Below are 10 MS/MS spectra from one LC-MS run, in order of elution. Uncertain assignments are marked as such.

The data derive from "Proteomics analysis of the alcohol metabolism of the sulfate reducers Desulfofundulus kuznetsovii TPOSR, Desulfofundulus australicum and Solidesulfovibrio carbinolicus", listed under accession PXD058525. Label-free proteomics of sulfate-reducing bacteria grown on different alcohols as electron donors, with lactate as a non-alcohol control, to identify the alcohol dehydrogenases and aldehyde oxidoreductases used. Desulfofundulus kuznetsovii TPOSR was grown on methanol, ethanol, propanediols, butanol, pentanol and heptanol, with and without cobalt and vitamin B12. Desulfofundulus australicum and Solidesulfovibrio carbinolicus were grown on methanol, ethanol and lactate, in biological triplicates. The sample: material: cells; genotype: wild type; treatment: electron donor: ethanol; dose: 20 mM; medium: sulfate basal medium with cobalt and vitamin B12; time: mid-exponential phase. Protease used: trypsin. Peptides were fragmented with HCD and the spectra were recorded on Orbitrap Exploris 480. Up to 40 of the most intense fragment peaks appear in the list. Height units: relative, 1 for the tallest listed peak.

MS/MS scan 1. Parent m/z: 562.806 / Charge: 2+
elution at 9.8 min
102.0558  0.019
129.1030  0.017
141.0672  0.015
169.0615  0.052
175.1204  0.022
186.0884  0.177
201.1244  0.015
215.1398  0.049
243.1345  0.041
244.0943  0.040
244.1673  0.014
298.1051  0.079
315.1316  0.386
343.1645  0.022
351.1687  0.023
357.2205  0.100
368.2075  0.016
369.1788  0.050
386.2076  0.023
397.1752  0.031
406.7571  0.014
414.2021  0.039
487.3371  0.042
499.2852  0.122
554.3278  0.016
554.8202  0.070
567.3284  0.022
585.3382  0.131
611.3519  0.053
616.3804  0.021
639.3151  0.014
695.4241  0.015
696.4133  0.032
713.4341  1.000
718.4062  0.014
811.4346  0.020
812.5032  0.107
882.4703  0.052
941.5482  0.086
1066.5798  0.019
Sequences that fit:
* LEAAEPQAAPK: strong, 90%
Peak assignments: E immonium at 102.0558; y1-H2O at 129.1030; a2 at 215.1398; b2 at 243.1345; y2 at 244.1673; y6 at 611.3519; y8 at 811.4346; y9 at 882.4703

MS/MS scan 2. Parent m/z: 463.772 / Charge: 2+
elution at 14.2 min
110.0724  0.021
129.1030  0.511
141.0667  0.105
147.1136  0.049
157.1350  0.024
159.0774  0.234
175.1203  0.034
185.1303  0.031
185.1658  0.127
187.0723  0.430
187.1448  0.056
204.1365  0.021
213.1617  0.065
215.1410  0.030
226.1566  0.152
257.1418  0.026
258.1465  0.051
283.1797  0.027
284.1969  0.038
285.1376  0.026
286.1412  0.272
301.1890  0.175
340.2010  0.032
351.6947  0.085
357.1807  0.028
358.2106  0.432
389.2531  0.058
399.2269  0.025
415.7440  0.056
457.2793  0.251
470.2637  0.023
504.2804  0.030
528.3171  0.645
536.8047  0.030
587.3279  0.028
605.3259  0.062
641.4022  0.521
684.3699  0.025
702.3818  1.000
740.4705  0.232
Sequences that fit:
* GEVIAVGPGK: very strong, 99%
Peak assignments: y1-H2O at 129.1030; y1 at 147.1136; internal IA-CO at 157.1350; a2 at 159.0774; internal IA at 185.1303; internal VI-CO at 185.1658; b2 at 187.0723; y2 at 204.1365; internal VI at 213.1617; a3 at 258.1465; y3-H2O at 283.1797; internal VIA at 284.1969; b3 at 286.1412; y3 at 301.1890; y4-H2O at 340.2010; y4 at 358.2106; b4 at 399.2269; y5 at 457.2793; b5 at 470.2637; y6 at 528.3171; y7 at 641.4022; y8 at 740.4705

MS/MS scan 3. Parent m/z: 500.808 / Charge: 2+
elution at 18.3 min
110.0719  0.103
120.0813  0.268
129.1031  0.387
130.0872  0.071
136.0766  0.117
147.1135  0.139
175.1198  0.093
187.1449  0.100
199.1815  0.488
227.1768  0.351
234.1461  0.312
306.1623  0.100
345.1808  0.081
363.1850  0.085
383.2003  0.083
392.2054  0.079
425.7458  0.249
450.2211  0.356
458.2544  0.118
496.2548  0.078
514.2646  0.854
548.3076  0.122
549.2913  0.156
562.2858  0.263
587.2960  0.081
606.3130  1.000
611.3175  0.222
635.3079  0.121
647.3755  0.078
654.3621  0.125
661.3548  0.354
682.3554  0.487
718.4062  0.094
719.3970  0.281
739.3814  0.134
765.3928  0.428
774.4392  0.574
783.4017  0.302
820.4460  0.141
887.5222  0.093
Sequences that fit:
* ILIVTDAQK: very strong, 99%
Peak assignments: y1-H2O at 129.1031; y1-NH3 at 130.0872; y1 at 147.1135; a2 at 199.1815; b2 at 227.1768; y5 at 562.2858; y6 at 661.3548; y7 at 774.4392; y8 at 887.5222
Probable co-eluting peptide: ERIDPATLGVSESK, 3+, precursor 501.27. Ions: y2 at 234.1461; y4 at 450.2211; b4 at 514.2646; y5 at 549.2913; y6 at 606.3130; b5 at 611.3175; b6 at 682.3554; y7 at 719.3970; b7 at 783.4017; y8 at 820.4460

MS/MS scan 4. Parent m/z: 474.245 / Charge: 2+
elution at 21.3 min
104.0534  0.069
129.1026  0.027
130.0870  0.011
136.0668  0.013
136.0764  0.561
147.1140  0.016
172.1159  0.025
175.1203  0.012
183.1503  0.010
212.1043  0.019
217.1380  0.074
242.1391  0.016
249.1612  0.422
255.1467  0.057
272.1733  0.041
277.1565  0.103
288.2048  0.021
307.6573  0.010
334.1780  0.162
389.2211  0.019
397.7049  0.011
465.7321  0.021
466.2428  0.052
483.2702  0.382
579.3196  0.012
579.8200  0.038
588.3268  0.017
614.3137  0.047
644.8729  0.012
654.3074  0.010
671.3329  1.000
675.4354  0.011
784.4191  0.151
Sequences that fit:
* YLGMPNPR: very strong, 99%
Peak assignments: M immonium at 104.0534; Y immonium at 136.0764; y1 at 175.1203; internal PN at 212.1043; y4++ at 242.1391; a2 at 249.1612; y2-NH3 at 255.1467; y2 at 272.1733; b2 at 277.1565; y5++ at 307.6573; b3 at 334.1780; prec-NH3++ at 465.7321; y4-NH3 at 466.2428; y4 at 483.2702; y5 at 614.3137; y6-NH3 at 654.3074; y6 at 671.3329; y7 at 784.4191

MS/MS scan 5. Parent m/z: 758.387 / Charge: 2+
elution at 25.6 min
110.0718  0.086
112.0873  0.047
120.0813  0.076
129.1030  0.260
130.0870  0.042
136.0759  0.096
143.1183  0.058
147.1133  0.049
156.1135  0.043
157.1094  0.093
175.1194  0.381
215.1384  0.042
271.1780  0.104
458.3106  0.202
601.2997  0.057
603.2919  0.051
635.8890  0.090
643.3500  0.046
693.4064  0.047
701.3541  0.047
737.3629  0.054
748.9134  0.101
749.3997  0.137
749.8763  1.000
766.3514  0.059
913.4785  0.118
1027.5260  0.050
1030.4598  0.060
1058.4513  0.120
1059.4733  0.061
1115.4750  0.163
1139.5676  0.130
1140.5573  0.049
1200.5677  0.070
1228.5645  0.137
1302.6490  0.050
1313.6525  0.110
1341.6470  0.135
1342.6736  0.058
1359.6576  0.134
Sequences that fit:
* RGYPEYYEGILR: very strong, 99%
Peak assignments: R-NH3 immonium at 112.0873; Y immonium at 136.0759; y1-H2O at 157.1094; y1 at 175.1194; y2-NH3 at 271.1780; y4 at 458.3106; b5 at 603.2919; prec-NH3++ at 749.8763; b6 at 766.3514; y7 at 913.4785; a8 at 1030.4598; b8 at 1058.4513; b9 at 1115.4750; y9 at 1139.5676; a10 at 1200.5677; b10 at 1228.5645; y10 at 1302.6490; a11 at 1313.6525; b11 at 1341.6470; y11 at 1359.6576

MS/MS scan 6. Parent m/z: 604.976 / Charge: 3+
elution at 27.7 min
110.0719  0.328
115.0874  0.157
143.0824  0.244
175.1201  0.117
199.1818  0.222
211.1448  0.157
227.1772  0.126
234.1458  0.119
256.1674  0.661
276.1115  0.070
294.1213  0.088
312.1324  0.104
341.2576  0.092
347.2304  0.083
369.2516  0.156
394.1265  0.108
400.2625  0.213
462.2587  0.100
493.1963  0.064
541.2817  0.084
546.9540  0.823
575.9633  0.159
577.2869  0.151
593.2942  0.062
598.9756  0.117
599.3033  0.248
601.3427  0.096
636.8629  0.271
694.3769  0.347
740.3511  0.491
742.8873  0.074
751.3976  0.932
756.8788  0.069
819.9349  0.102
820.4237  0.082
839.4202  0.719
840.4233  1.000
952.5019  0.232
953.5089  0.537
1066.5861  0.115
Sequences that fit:
* SSHNDAMAAELREIIR: strong, 90%
Peak assignments: H immonium at 110.0719; y1 at 175.1201; b3-H2O at 294.1213; b3 at 312.1324; y6++ at 400.2625; y14+++ at 546.9540; y15+++ at 575.9633; prec-H2O+++ at 598.9756; prec-NH3+++ at 599.3033; y10++ at 601.3427; y11++ at 636.8629; y12++ at 694.3769; y13-NH3++ at 742.8873; y13++ at 751.3976; y14++ at 819.9349
Probable co-eluting peptide: AALIVYDDLSK, 2+, precursor 604.34. Ions: b2 at 143.0824; y2 at 234.1458; b3 at 256.1674; y3 at 347.2304; b4 at 369.2516; y4 at 462.2587; y5 at 577.2869; y6 at 740.3511; y7 at 839.4202; y8 at 952.5019

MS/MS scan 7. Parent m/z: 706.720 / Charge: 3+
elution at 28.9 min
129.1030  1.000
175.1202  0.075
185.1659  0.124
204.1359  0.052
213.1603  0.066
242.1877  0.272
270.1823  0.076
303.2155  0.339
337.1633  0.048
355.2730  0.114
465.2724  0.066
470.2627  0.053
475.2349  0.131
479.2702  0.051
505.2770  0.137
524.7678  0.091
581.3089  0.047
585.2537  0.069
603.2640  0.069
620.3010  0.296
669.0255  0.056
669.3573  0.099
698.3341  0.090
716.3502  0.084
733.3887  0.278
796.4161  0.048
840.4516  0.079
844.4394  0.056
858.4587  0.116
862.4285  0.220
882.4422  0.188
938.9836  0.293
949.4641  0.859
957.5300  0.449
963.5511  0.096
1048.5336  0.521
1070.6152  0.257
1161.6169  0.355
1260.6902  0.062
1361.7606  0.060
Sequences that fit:
* LKIGDETTVIVSEIDSDKR: very strong, 99%
Peak assignments: y1 at 175.1202; internal VI-CO at 185.1659; internal VI at 213.1603; b2 at 242.1877; y2 at 303.2155; b3 at 355.2730; b9-H2O++ at 470.2627; y8++ at 475.2349; b9++ at 479.2702; y4 at 505.2770; y9++ at 524.7678; y10++ at 581.3089; y5 at 620.3010; y18+++ at 669.0255; y18+++ isotope at 669.3573; y6 at 733.3887; y14++ at 796.4161; b8-H2O at 840.4516; b8 at 858.4587; y7 at 862.4285; y16++ at 882.4422; y17++ at 938.9836; y8 at 949.4641; b9 at 957.5300; y9 at 1048.5336; b10 at 1070.6152; y10 at 1161.6169; y11 at 1260.6902

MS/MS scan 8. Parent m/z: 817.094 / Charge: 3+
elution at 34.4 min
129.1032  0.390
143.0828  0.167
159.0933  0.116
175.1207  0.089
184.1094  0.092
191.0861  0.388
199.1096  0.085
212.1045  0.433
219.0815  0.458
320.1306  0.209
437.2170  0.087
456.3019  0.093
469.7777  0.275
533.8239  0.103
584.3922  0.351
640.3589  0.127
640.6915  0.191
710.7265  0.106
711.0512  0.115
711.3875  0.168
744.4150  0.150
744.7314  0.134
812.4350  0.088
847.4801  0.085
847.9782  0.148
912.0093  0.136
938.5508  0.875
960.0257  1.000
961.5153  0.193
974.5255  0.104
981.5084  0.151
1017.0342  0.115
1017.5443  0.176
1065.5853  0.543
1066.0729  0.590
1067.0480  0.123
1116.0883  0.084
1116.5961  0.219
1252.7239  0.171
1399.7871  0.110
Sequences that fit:
* SMTPNPGAFFFWKPAADKPALR: very strong, 99%
Peak assignments: internal AA at 143.0828; W immonium at 159.0933; y1 at 175.1207; internal PN-CO at 184.1094; a2 at 191.0861; internal TP at 199.1096; internal PN at 212.1045; b2 at 219.0815; b3 at 320.1306; internal PNPGA at 437.2170; y4 at 456.3019; y9++ at 469.7777; y10++ at 533.8239; y5 at 584.3922; y14++ at 847.4801; y14++ isotope at 847.9782; y9 at 938.5508; y17++ at 960.0257; y18++ at 1017.0342; y18++ isotope at 1017.5443; y19++ at 1065.5853; y20++ at 1116.0883; y20++ isotope at 1116.5961; y11 at 1252.7239; y12 at 1399.7871

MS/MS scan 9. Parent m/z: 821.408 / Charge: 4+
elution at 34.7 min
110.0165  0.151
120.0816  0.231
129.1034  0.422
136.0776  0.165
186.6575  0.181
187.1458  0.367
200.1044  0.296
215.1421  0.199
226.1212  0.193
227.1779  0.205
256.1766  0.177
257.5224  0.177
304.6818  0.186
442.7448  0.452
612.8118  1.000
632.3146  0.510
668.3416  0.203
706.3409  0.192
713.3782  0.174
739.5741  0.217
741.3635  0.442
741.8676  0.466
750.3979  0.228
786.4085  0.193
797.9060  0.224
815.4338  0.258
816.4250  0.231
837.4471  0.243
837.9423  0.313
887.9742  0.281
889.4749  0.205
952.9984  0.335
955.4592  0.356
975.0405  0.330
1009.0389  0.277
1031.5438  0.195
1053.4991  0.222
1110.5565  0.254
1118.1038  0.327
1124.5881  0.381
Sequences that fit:
* AQAAGDTKTALTMLDEAIAADPQDPDLRNNR: weak, 60%
* none of these: weak, 40%
Peak assignments: b2 at 200.1044; y7++ at 442.7448; y10++ at 612.8118; y13++ at 741.3635; y13++ isotope at 741.8676; y14++ at 797.9060; y17++ at 955.4592

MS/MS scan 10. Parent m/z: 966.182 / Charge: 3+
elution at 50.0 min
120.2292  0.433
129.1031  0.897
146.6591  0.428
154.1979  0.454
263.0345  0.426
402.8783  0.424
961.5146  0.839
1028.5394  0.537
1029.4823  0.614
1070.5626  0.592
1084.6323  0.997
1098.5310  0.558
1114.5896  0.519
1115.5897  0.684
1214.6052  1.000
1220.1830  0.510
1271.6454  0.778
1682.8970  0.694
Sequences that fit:
* VRDVMAADVASVGPDTDLGEVVELLVAR: weak, 60%
* none of these: weak, 40%
Peak assignments: y19-H2O++ at 961.5146; b10 at 1028.5394; y10 at 1084.6323; b11-NH3 at 1098.5310; b12 at 1214.6052; b13 at 1271.6454; y16 at 1682.8970